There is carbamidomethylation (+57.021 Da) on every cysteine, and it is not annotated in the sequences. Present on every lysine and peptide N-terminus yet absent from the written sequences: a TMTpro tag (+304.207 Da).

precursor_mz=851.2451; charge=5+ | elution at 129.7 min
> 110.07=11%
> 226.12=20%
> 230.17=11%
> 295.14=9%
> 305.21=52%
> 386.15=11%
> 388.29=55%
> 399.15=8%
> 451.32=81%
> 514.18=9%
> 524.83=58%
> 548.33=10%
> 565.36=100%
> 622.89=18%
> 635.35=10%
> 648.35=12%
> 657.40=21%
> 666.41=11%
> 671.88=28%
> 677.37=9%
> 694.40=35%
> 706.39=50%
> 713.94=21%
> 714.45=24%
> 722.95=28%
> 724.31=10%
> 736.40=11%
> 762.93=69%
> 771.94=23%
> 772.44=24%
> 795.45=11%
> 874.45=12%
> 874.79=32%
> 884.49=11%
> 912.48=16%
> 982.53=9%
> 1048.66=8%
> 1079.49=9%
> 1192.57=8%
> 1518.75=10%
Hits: {"EKIS(ph)PVSLPQCATGEVVHIPIGPEDDTENK": 0.85, "something else": 0.15}
Elemental formula: C164[13C]21H303N40[15N]6O62PS | Theoretical neutral mass: 4251.1956 Da | Backbone bonds with an ion: 9 of 29 | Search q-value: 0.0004 | Residues whose order the peaks leave open: E1-V6, S7-L8, P9-Q10, C11-H18, P20-D26
Marked peaks: 110.07 -> imm(H); 226.12 -> internal-PQ; 305.21 -> tag ion; 386.15 -> internal-PQC; 399.15 -> internal-GPED; 451.32 -> y1; 524.83 -> b4-H3PO4++; 548.33 -> y2-NH3; 565.36 -> y2; 622.89 -> b6-H3PO4++; 666.41 -> b7-H3PO4++; 671.88 -> b6++; 677.37 -> y3-NH3; 694.40 -> y3; 706.39 -> b7-H2O++; 722.95 -> b8-H3PO4++; 762.93 -> b8-H2O++; 771.94 -> b8++; 772.44 -> b8++ 13C; 795.45 -> y4; 874.45 -> b18+++; 874.79 -> b18+++ 13C; 884.49 -> b10++; 1048.66 -> b4-H3PO4; 1518.75 -> y11

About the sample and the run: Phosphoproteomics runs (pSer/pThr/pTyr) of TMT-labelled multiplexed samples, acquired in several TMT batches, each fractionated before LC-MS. The sample: fraction: 1. Proteins were cut into peptides with trypsin. Fragmentation by HCD.